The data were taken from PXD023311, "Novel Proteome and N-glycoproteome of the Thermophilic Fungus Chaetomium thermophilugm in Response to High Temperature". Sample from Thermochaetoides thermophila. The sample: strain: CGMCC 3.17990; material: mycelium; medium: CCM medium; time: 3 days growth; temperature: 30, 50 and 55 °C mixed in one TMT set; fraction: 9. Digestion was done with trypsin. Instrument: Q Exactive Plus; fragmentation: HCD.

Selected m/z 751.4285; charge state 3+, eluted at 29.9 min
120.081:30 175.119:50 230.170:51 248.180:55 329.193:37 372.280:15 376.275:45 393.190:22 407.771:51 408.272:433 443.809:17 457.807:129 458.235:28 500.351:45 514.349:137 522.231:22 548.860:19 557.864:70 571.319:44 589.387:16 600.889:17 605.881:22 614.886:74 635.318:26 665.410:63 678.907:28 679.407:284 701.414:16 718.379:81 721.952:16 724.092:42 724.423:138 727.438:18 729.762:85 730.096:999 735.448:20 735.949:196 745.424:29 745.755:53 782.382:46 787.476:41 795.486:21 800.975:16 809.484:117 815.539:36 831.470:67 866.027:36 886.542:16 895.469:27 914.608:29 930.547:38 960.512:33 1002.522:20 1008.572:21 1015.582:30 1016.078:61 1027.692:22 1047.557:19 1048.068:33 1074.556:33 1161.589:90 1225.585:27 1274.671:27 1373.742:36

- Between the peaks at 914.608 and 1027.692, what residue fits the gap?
  gap=113.084; residue=leucine or isoleucine (L/I); residue mass=113.084

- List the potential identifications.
  (tmt)-K(tmt)LDVISNELFIEAM(ox)R
ID confidence: 99%

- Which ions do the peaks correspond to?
  120.081 is F immonium, 175.119 is y1+, 230.170 is intact tag, 329.193 is y3-CH4SO+, 393.190 is y3+, 408.272 is b3++, 457.807 is b4++, 458.235 is y4-CH4SO+, 514.349 is b5++, 522.231 is y4+, 548.860 is b6-H2O++, 557.864 is b6++, 571.319 is y5-CH4SO+, 605.881 is b7-H2O++, 614.886 is b7++, 635.318 is y5+, 679.407 is b8++, 727.438 is b9-NH3++, 730.096 is parent-CH4SO+++, 735.949 is b9++, 745.424 is parent-H2O+++, 745.755 is parent-NH3+++, 782.382 is y6+, 800.975 is b10-NH3++, 809.484 is b10++, 815.539 is b3+, 831.470 is y7-CH4SO+, 866.027 is b11++, 895.469 is y7+, 914.608 is b4+, 930.547 is b12++, 960.512 is y8-CH4SO+, 1027.692 is b5+, 1074.556 is y9-CH4SO+, 1161.589 is y10-CH4SO+, 1225.585 is y10+, 1274.671 is y11-CH4SO+, 1373.742 is y12-CH4SO+

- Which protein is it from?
  Fructose-1,6-bisphosphatase (CTHT_0042460, G0SAJ0, Chaetomium thermophilum), residues 82 to 96.

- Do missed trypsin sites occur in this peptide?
  1 (after K1).

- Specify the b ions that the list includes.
  b3, b4, b5, b6, b7, b8, b9, b10, b11 and b12.

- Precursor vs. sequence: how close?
  Taking 751.4290 as the calculated m/z, the error equals -0.7 ppm.